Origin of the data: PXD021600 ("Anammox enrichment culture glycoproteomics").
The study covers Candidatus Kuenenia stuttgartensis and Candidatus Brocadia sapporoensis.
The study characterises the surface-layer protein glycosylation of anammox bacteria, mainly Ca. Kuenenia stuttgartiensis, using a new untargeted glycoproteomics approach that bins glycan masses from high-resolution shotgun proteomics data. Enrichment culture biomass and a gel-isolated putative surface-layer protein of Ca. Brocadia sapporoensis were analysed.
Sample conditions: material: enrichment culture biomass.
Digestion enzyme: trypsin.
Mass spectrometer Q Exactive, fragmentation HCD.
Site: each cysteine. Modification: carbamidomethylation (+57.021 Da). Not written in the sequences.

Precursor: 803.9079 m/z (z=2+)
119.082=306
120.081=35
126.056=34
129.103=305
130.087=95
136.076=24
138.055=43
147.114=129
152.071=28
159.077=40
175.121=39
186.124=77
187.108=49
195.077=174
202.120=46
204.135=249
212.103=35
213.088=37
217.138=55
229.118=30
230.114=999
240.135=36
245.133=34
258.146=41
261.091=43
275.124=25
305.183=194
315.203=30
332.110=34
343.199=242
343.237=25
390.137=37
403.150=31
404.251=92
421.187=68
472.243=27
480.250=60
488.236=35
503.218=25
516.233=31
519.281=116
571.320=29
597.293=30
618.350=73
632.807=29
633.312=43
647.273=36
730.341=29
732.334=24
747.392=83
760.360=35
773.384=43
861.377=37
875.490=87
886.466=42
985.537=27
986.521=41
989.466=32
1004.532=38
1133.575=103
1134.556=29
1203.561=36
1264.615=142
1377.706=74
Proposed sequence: TQIMEEKEVDVTGK 99%
Mods: none
Calculated mass: 1605.7920 Da
Precursor mass error: +5.8 ppm
Cleavages seen: 12 of 13
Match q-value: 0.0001
Protein: Large ribosomal subunit protein bL12 (rplL, Q1Q129)
Precursor neutral mass: 1605.801 Da
Order not shown by the fragments: T1-Q2
Marked peaks: y1+ = 147.114; y2+ = 204.135; y3+ = 305.183; y4+ = 404.251; y5+ = 519.281; y6+ = 618.350; y7+ = 747.392; y8+ = 875.490; y9+ = 1004.532; y10+ = 1133.575; y11+ = 1264.615; y11++ = 632.807; y12+ = 1377.706; b2+ = 230.114; b3+ = 343.199; b6+ = 732.334; b8+ = 989.466; b10+ = 1203.561; y1-H2O+ = 129.103; y1-NH3+ = 130.087; y2-H2O+ = 186.124; y2-NH3+ = 187.108; y9-H2O+ = 986.521; b2-H2O+ = 212.103; b2-NH3+ = 213.088; a2+ = 202.120; a3+ = 315.203; int TG = 159.077; int IM-CO = 217.138; int EV = 229.118; int EK-H2O = 240.135; int IM = 245.133; int EK = 258.146; int ME = 261.091; int MEE = 390.137; int KEVD = 472.243; int IMEE = 503.218; int EEKE = 516.233; y11++ M+1 = 633.312